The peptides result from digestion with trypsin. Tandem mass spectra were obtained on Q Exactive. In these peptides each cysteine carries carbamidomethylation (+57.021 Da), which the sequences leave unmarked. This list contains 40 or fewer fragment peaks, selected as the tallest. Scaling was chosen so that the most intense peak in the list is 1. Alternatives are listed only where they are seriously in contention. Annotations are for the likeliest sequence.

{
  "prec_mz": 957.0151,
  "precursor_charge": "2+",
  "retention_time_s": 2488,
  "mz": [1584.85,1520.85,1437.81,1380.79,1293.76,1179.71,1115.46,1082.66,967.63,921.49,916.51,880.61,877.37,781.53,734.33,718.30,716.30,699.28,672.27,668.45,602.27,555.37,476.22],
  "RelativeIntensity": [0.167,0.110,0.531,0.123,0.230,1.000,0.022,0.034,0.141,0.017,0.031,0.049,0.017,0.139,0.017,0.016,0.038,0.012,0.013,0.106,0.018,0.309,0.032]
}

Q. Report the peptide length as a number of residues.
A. 18 residues in total.

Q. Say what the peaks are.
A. 555.37 (y5), 668.45 (y6), 781.53 (y7), 880.61 (y8), 967.63 (y9), 1082.66 (y10), 1179.71 (y11), 1293.76 (y12), 1380.79 (y13), 1437.81 (y14), 1584.85 (y15), 476.22 (b4), 1520.85 (y15-CH4SO), 602.27 (b6-H2O), 1115.46 (b11-NH3)

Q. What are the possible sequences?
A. NTLM[+15.9949]GSNPDSVLLPLVAR
Confidence: 99%